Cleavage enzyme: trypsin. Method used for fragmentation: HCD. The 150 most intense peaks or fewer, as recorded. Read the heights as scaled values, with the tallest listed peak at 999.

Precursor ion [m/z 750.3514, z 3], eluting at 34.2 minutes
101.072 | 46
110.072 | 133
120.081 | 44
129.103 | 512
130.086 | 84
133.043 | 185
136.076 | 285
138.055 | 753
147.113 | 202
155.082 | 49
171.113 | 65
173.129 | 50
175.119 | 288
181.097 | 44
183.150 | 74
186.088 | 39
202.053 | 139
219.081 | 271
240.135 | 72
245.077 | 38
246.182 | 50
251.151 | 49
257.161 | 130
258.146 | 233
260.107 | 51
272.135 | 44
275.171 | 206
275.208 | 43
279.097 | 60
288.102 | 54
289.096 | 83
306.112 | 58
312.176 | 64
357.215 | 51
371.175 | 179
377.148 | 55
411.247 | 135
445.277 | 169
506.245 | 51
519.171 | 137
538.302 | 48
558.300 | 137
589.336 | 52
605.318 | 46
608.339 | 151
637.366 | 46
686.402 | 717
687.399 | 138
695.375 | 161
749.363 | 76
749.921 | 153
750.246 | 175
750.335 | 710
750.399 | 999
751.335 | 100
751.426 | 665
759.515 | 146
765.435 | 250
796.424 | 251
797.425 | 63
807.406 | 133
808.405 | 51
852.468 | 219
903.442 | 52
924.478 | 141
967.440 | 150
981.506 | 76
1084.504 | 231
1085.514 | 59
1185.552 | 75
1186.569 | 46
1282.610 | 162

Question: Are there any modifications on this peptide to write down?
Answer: Yes. Modification list: oxidation on M2, carbamidomethylation on C8 and carbamidomethylation on C11.

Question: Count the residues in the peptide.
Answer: 19 residues long.

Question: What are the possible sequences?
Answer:
  AM(+15.99)SYKPIC(+57.02)PTC(+57.02)QTSYGIQK [high, 99%]

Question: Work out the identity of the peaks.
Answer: y1 +K (147.11) | y2 +Q (275.17) | y4 +GI (445.28) | y5 +Y (608.34) | y6 +S (695.38) | y7 +T (796.42) | y8 +Q (924.48) | y9 +C(+57.02) (1084.50) | y10 +T (1185.55) | y11 +P (1282.61) | b2 +AM(+15.99) (219.08) | b3 +S (306.11) | b7 (807.41) | b8 +C(+57.02) (967.44) | y1-H2O (129.10) | y1-NH3 (130.09) | y2-H2O (257.16) | y2-NH3 (258.15) | b2-CH4SO (155.08) | b3-H2O (288.10) | b8-CH4SO (903.44) | int PIC(+57.02) (371.18) | int C(+57.02)PTC(+57.02) (519.17) | Q immonium (101.07) | C(cam) immonium (133.04) | Y immonium (136.08) | y7 iso1 (797.43) | b7 iso1 (808.41) | y9 iso1 (1085.51)

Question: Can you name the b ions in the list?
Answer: b2, b3, b7 and b8.